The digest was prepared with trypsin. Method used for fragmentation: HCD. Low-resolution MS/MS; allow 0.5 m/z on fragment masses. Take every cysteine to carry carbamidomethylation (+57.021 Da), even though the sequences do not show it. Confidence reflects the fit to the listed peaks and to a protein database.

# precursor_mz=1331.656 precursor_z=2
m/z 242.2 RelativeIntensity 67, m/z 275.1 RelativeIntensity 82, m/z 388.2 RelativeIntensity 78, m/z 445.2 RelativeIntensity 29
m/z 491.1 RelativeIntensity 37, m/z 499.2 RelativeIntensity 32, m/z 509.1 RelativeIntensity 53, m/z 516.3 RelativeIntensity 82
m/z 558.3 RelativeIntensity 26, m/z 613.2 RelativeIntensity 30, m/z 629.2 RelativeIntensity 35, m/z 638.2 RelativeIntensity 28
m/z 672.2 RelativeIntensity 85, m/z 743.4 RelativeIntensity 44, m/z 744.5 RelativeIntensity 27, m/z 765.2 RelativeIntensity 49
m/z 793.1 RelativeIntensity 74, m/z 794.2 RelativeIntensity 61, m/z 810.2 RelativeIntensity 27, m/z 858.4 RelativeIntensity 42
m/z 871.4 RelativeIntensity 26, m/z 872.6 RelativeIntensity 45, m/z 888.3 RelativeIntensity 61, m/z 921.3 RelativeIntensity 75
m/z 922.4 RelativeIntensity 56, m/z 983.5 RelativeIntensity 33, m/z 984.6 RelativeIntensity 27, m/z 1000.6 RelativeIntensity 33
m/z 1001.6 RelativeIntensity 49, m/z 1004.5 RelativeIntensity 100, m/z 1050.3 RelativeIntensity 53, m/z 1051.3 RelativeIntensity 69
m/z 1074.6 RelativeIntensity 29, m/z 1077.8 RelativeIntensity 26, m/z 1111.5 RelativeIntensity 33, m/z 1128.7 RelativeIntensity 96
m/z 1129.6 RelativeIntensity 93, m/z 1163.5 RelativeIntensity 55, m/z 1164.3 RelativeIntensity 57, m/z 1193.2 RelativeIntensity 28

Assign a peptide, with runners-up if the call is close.
DYETFHQEIEELQQENLQLKK [0.99]

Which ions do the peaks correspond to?
y2: 275.1
y3: 388.2
b4-H2O: 491.1
b4: 509.1
y4: 516.3
y5: 629.2
b5-H2O: 638.2
y6: 743.4
y6 isotope: 744.5
a6: 765.2
b6: 793.1
y14++: 871.4
y7: 872.6
b7: 921.3
b7 isotope: 922.4
y8: 1000.6
y16++: 1004.5
b8: 1050.3
y17++: 1077.8
y9: 1128.7
b9: 1163.5

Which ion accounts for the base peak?
That peak, m/z 1004.5, is y16++: the last 16 residues (HQEIEELQQENLQLKK), charge 2+.

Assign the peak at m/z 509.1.
m/z 509.1 is identified as b4, representing the first 4 residues (DYET), charge 1+.